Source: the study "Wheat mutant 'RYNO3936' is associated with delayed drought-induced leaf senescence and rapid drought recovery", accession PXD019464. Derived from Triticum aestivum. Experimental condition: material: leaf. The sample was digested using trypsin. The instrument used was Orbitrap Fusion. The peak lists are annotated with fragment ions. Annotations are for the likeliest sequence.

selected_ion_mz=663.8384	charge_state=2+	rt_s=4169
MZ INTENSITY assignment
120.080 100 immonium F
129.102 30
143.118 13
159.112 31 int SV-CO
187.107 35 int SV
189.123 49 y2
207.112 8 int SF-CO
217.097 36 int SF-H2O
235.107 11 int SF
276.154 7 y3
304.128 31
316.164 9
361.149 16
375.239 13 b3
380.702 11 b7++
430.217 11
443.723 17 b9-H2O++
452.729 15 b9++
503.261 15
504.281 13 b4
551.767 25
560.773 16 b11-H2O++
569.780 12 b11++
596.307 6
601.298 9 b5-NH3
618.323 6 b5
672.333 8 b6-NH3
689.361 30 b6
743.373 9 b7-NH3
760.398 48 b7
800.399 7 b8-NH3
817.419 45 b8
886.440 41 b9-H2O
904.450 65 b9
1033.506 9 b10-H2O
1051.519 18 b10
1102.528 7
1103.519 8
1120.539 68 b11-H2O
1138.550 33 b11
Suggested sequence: KFVENAAGSFSVA
Conf.: fairly confident, 90%
Lower-ranked matches: KVFENAAGSFSVA, doubtful, 5%
These differ by one swap of neighbours.
PTMs: none
Molecular formula: C60H91N15O19
Calculated monoisotopic mass: 1325.6616 Da
Precursor error: +0.5 ppm
Intensity explained: 82%
Cleavages seen: 9 of 12
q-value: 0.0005
Residues whose order the peaks leave open: K1-V3, V12-A13